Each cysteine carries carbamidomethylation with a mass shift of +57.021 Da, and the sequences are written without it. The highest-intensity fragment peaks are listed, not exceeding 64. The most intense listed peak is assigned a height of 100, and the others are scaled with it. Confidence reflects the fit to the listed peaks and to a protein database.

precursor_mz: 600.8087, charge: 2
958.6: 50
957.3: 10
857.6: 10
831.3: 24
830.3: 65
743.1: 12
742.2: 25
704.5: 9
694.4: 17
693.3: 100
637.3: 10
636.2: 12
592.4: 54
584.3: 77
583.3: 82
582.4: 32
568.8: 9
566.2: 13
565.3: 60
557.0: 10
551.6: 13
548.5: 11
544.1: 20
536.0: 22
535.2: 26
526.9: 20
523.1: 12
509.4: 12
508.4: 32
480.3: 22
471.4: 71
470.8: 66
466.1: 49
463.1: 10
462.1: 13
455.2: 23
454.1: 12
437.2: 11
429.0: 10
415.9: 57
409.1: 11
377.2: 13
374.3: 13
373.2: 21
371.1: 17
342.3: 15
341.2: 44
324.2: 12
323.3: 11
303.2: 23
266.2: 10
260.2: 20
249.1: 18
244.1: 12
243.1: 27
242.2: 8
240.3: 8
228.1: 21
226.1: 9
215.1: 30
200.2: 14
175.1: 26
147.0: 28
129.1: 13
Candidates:
  LEQHQVYGAR: confident
Chemical formula: C52H81N17O16
Error: -1.6 ppm
Share of listed intensity explained: 39%
Backbone bonds with an ion: 7 of 9
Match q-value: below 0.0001
Protein's organism: Homo sapiens
Observed mass: 1199.603 Da
Assignments:
- 175.1: y1
- 215.1: a2
- 228.1: y2-18
- 243.1: b2
- 303.2: y3
- 371.1: b3
- 415.9: y7(2+)
- 466.1: y4
- 508.4: b4
- 509.4: b4 iso1
- 565.3: y5
- 566.2: y5 iso1
- 636.2: b5
- 693.3: y6
- 694.4: y6 iso1
- 830.3: y7
- 831.3: y7 iso1
- 958.6: y8

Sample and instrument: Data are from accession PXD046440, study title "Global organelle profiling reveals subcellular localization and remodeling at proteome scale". The study's record names Homo sapiens and Human coronavirus OC43. Proteolytic enzyme: trypsin. Data were collected with HCD fragmentation on Orbitrap Fusion Lumos. Fragment masses are of low resolution, good to about 0.5 m/z.